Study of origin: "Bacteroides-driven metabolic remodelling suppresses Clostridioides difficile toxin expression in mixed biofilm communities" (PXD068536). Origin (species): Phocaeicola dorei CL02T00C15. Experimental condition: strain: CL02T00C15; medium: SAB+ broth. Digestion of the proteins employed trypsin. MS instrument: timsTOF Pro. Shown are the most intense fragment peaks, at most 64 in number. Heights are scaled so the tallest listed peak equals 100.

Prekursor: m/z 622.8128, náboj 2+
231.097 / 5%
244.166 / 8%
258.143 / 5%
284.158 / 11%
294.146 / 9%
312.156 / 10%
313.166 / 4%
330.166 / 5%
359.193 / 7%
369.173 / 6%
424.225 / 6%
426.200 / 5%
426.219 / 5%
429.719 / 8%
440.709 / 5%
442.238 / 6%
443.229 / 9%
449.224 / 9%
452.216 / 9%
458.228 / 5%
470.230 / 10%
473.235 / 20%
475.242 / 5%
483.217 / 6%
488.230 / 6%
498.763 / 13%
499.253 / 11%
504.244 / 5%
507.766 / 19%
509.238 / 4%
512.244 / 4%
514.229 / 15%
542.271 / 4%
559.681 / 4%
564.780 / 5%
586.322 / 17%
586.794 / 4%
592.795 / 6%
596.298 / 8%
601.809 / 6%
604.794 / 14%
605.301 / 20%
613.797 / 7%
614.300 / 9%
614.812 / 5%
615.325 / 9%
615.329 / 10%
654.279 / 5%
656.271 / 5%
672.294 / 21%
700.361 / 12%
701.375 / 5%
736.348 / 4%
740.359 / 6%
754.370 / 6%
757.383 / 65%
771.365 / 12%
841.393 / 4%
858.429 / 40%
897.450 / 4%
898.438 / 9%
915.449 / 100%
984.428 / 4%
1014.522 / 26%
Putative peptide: ETVGTGNINDPK
Reliability: 0.99
Elemental formula: C51H85N15O21 | Theoretical neutral mass: 1243.6044 Da | Share of listed intensity explained: 64% | Cleavages seen: 9 of 11 | Order not shown by the fragments: E1-T2, P11-K12
Annotation:
mz,ion
231.097,b2
244.166,y2
258.143,internal-TVG
312.156,b3-H2O
330.166,b3
359.193,y3
369.173,b4-H2O
429.719,y8++
449.224,y9-H2O++
458.228,y9++
470.230,b5-H2O
473.235,y4
488.230,b5
498.763,y10-H2O++
499.253,y10-NH3++
507.766,y10++
586.322,y5
613.797,precursor-H2O++
614.300,precursor-NH3++
700.361,y6
740.359,y7-NH3
754.370,b8-H2O
757.383,y7
841.393,y8-NH3
858.429,y8
897.450,y9-H2O
898.438,y9-NH3
915.449,y9
984.428,b10-NH3
1014.522,y10